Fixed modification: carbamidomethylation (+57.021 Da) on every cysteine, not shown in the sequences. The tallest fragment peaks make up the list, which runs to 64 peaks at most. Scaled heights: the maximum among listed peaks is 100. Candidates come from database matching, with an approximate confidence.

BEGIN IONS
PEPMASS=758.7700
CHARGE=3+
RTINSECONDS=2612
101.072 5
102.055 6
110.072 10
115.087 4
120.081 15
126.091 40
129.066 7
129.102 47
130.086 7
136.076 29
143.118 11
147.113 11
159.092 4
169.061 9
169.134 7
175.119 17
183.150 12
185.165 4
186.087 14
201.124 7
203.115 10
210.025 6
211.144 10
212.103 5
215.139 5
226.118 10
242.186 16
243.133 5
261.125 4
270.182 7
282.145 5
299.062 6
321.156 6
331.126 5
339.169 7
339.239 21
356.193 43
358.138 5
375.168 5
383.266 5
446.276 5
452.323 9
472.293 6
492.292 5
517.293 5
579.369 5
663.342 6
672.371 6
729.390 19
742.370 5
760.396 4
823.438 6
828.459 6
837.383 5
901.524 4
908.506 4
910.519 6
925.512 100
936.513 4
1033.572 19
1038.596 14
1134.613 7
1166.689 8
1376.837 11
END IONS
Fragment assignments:
* 175.119 = y1 +R
* 446.276 = y4 +TLG
* 672.371 = y6 +PE
* 729.390 = y7 +G
* 828.459 = y8 +V
* 925.512 = y9 +P
* 1038.596 = y10 +I
* 1166.689 = y11 +K
* 1376.837 = y13 +PI
* 910.519 = y18²⁺
* 356.193 = b3 +(+42.01)-GQK
* 339.169 = b3-NH3
* 226.118 = internal GAP
* 331.126 = internal DSGA
* 339.239 = internal PIK
* 452.323 = internal PIKI
* 101.072 = immonium Q
* 102.055 = immonium E
Interpretation: (+42.01)-GQKVLDSGAPIKIPVGPETLGR (prob. 70%); or GQK(+42.01)VLDSGAPIKIPVGPETLGR (prob. 20%)
Taxon: Homo sapiens

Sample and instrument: Sample source (organism): Homo sapiens. Recorded for this sample: material: ejaculated spermatozoa. Peptides were produced with trypsin as the protease. Fragmentation technique: HCD.